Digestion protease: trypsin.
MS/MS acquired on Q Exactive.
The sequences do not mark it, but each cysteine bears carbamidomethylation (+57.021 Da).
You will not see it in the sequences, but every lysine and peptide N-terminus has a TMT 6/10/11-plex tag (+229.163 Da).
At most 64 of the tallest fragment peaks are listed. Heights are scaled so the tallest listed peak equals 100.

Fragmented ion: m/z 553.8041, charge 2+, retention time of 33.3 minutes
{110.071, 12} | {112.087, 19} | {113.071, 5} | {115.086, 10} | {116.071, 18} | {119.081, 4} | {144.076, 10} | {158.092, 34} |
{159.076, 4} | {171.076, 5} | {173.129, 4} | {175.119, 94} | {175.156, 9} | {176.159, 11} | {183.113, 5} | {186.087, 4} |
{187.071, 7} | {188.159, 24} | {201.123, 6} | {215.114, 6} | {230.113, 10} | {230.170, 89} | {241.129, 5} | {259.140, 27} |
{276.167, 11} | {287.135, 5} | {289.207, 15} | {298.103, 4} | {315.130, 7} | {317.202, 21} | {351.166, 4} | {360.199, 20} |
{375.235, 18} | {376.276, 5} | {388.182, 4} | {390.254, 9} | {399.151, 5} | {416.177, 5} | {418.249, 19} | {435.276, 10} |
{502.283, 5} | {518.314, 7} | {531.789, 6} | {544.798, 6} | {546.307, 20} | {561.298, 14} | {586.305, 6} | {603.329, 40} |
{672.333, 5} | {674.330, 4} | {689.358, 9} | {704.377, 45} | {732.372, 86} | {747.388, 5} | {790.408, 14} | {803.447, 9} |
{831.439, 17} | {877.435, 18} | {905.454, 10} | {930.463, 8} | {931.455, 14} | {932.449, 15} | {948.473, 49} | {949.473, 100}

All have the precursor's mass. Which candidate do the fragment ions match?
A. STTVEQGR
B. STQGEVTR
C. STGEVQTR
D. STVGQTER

(B)
Ion matches (b and y): 6 for A, 12 for B, 7 for C and 6 for D.

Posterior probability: 99%
Fragment annotation:
- 175.119: y1
- 276.167: y2
- 375.235: y3
- 561.298: y5
- 689.358: y6
- 790.408: y7
- 317.202: b1
- 418.249: b2
- 546.307: b3
- 603.329: b4
- 732.372: b5
- 831.439: b6
- 158.092: y1-NH3
- 259.140: y2-NH3
- 672.333: y6-NH3
- 586.305: b4-NH3
- 289.207: a1
- 390.254: a2
- 518.314: a3
- 704.377: a5
- 803.447: a6
- 544.798: prec-H2O(2+)
- 159.076: int GE-CO
- 173.129: int VT-CO
- 183.113: int VT-H2O
- 186.087: int QG
- 187.071: int GE
- 201.123: int VT
- 230.113: int TQ
- 287.135: int TQG
- 315.130: int QGE
- 416.177: int TQGE
- 112.087: immonium R-NH3
- 230.170: intact tag